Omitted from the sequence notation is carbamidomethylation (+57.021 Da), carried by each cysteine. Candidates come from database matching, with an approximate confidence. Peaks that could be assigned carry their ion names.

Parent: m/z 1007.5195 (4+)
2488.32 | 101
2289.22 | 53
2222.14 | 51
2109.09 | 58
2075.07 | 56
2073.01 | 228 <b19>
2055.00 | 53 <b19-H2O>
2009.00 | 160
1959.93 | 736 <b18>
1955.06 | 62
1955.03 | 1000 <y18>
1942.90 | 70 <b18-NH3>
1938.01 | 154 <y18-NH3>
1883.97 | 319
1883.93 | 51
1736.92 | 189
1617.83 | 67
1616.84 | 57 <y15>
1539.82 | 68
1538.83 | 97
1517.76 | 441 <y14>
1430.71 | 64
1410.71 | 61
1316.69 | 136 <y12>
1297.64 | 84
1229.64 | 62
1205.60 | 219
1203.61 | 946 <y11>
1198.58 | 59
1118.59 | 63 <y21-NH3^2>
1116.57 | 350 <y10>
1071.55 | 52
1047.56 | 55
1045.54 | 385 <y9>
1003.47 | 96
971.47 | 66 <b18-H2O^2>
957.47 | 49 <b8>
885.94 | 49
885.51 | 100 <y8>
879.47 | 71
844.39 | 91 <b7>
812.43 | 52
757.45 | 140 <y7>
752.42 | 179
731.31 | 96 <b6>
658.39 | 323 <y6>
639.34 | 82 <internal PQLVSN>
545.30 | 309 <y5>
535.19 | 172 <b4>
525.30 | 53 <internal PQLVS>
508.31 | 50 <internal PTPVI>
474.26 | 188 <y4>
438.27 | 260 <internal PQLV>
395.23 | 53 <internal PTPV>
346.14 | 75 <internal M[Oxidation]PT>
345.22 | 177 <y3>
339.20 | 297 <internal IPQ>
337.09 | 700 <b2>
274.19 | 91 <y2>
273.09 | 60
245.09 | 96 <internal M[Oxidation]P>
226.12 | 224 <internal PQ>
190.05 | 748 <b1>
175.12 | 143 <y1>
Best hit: [Acetyl]-M[Oxidation]M[Oxidation]PTPVILLKEGTDSSQGIPQLVSNISACQVIAEAVR [0.99]
Modifications: acetylation on the N-terminus, oxidation on M1 and oxidation on M2
Chemical formula: C172H292N46O58S3
Precursor mass error: +0.3 ppm
Share of listed intensity explained: 79%
Backbone bonds with an ion: 22 of 36
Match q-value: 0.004
Stretches of unproven order: P3-T4, P5-V6, L9-G18, P20-L22, S24-N25

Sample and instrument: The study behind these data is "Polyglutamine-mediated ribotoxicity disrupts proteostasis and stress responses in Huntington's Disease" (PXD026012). The study's record names Homo sapiens and Mus musculus. Sample details: method: HCD, Orbitrap MS/MS peak list (MaxQuant). The sample was digested using trypsin. Multiply charged fragments may be listed at their singly charged m/z, since the data were charge-deconvoluted.